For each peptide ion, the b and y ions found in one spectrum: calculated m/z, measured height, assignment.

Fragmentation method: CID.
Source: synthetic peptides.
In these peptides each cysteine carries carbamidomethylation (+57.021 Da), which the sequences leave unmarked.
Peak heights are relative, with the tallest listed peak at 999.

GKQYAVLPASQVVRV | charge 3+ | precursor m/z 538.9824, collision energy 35
274.187	112	y2
274.645	22	b5^2+
324.179	22	b6^2+
344.211	22	y6^2+
373.256	157	y3
380.721	202	b7^2+
428.256	999	y8^2+
429.248	146	b8^2+
464.766	90	b9^2+
472.324	337	y4
477.246	34	b4
484.798	168	y9^2+
508.282	90	b10^2+
548.283	22	b5
572.311	112	b11^2+
600.383	67	y5
621.846	224	b12^2+
647.351	224	b6
651.382	22	y12^2+
671.380	202	b13^2+
687.415	168	y6
749.430	303	b14^2+
758.452	34	y7
760.435	449	b7
779.459	56	y14^2+
855.505	202	y8
857.488	34	b8
928.525	11	b9

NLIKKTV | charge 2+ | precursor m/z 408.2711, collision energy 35
219.134	119	y2
228.134	313	b2
294.708	45	y5^2+
341.218	343	b3
347.229	149	y3
349.732	239	b6^2+
351.250	522	y6^2+
469.313	15	b4
475.324	388	y4
588.408	999	y5
597.408	283	b5
698.456	60	b6
701.492	45	y6

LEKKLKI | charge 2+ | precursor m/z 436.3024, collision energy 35
132.102	10	y1
243.134	170	b2
260.197	40	y2
306.708	30	b5^2+
315.239	140	y5^2+
371.229	999	b3
373.281	40	y3
379.760	310	y6^2+
499.324	50	b4
501.376	110	y4
612.408	80	b5
629.471	390	y5
740.503	50	b6
758.513	120	y6

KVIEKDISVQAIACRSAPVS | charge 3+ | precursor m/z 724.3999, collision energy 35
302.171	100	y3
373.208	20	y4
480.750	10	y9^2+
506.806	20	b9^2+
570.835	30	b10^2+
580.298	10	y11^2+
598.392	30	b5
606.353	70	b11^2+
616.341	20	y6
662.895	120	b12^2+
698.414	50	b13^2+
713.419	20	b6
776.372	70	y7
778.429	20	b14^2+
826.503	10	b7
847.409	100	y8
856.480	40	b15^2+
899.996	70	b16^2+
915.973	20	y17^2+
935.514	999	b17^2+
960.493	50	y9
972.515	30	y18^2+
1012.604	20	b9
1022.049	60	y19^2+
1031.530	40	y10
1033.575	30	b19^2+

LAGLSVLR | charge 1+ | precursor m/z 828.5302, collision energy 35
242.150	60	b3
288.203	50	y2
355.234	110	b4
387.271	100	y3
442.266	999	b5
474.303	80	y4
541.334	220	b6
587.388	90	y5
644.409	250	y6
654.419	130	b7
715.446	130	y7